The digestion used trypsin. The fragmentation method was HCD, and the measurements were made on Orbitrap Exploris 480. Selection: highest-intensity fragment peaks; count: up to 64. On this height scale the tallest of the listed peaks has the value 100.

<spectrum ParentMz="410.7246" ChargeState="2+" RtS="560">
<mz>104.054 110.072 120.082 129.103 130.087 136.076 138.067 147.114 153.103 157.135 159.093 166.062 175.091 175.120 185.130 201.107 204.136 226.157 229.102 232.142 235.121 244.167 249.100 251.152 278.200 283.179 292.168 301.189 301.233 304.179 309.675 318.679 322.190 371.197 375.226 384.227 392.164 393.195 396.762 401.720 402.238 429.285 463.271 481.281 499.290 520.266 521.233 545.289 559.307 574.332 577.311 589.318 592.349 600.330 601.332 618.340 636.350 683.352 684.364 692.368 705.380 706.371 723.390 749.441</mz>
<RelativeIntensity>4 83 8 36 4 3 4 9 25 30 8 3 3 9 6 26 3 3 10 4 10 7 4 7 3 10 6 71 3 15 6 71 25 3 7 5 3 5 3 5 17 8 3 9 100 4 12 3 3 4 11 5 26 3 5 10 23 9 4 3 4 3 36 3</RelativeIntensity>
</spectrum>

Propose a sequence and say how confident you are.
PMYKPGK
Estimated confidence: 99%

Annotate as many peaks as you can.
y3 301.189
y6 723.390
y1-H2O 129.103
a2 201.107
y5 592.349
y3-H2O 283.179
b2 229.102
y1 147.114
y4 429.285
precursor-H2O++ 401.720
y1-NH3 130.087
M immonium 104.054
b4 520.266
y2 204.136
Y immonium 136.076
b3 392.164